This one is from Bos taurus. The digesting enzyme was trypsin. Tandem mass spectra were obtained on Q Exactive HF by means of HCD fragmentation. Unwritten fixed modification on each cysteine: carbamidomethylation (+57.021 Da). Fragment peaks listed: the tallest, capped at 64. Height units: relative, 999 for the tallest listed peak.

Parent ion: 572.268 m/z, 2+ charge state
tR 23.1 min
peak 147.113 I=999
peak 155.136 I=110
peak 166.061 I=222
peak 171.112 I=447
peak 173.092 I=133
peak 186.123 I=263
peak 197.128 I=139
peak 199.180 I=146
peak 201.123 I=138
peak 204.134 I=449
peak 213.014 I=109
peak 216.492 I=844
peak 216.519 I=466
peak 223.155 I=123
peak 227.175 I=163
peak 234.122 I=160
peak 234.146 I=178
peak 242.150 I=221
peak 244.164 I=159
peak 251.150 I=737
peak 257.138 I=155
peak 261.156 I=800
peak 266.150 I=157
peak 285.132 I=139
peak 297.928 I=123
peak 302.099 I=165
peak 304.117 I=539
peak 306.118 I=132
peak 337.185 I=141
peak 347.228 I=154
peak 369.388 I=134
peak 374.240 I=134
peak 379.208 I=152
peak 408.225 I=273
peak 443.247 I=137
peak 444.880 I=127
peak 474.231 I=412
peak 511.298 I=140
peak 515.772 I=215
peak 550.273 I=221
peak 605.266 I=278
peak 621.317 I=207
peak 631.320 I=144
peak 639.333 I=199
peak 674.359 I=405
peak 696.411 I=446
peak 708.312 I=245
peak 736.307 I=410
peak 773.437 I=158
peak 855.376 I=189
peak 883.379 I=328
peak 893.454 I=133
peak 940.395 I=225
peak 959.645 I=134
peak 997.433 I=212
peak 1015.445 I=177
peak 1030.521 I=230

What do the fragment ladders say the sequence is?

From precursor m/z 572.268 and charge 2+, the neutral mass comes to 1142.521 Da.

y ions read from the C-terminal end; the starting point is water plus a proton (19.018):
y1 147.113: +128.095 = K
y2 204.134: +57.021 = G
y3 261.156: +57.022 = G
y4 408.225: +147.069 = F
Difference between MH+ and the last y ion: 735.30 = unidentified residues

b ions in order from the N-terminus, measured from a proton (1.007):
b? 474.231: +473.224 = unidentified residues
b? 605.266: +131.035 = M
b? 736.307: +131.041 = M
b? 883.379: +147.072 = F
b? 940.395: +57.016 = G
b? 997.433: +57.038 = G
Remainder from the last b ion to MH+ minus water: 128.09 = K

Sequence with mass gaps: <473.224>MMFGGK.

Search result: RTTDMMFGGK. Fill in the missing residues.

473.224 Da is RTTD, whose residues add up to 473.223.
Calculated mass 1142.521 Da; observed 1142.521 Da.

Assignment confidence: 99%
Ions assigned:
147.113 y1
186.123 y2-H2O
204.134 y2
261.156 y3
408.225 y4
474.231 b4
605.266 b5
708.312 a6
736.307 b6
883.379 b7
940.395 b8
997.433 b9
Further peaks fit a co-eluting peptide: IGAEVYHNLK, 2+, precursor 572.31. Ions: b2 171.112, b3 242.150, y3 374.240, y4 511.298, y5 674.359